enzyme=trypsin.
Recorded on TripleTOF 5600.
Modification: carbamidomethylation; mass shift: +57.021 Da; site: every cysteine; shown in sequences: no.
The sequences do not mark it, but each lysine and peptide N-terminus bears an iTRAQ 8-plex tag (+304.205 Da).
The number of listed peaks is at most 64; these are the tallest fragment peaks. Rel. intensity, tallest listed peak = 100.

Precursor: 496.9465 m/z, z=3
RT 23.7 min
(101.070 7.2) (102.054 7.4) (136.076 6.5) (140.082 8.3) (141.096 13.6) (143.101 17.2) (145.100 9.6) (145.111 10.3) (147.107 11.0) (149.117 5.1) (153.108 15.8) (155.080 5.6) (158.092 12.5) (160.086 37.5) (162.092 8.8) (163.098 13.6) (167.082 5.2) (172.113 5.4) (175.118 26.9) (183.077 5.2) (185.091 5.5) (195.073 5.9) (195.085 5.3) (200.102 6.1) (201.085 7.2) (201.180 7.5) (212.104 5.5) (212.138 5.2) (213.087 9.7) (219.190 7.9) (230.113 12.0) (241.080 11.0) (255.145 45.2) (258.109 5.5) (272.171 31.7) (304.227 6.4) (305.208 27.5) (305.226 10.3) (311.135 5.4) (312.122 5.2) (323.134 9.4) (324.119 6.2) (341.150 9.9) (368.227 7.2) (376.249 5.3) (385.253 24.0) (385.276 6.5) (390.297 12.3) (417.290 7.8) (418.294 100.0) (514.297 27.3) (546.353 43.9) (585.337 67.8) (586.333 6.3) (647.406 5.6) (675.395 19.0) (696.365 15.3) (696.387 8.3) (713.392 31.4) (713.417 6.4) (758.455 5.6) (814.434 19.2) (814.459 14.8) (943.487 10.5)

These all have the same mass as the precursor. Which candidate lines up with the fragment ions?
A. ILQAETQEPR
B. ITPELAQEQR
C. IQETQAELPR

Option C. Series b and y, matched ions: 3 for A, 2 for B and 11 for C.

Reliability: 0.99
Explained peaks: 101.07: imm Q | 102.05: imm E | 158.09: y1-NH3 | 175.12: y1 | 183.08: internal-AE-H2O | 200.10: internal-QA | 201.09: internal-AE | 212.10: internal-TQ-H2O | 230.11: internal-TQ | 255.15: y2-NH3 | 258.11: internal-QE | 272.17: y2 | 368.23: y3-NH3 | 385.25: y3 | 390.30: a1 | 418.29: b1 | 514.30: y4 | 546.35: b2 | 585.34: y5 | 647.41: a3 | 675.40: b3 | 696.37: y6-NH3 | 713.39: y6 | 814.43: y7 | 943.49: y8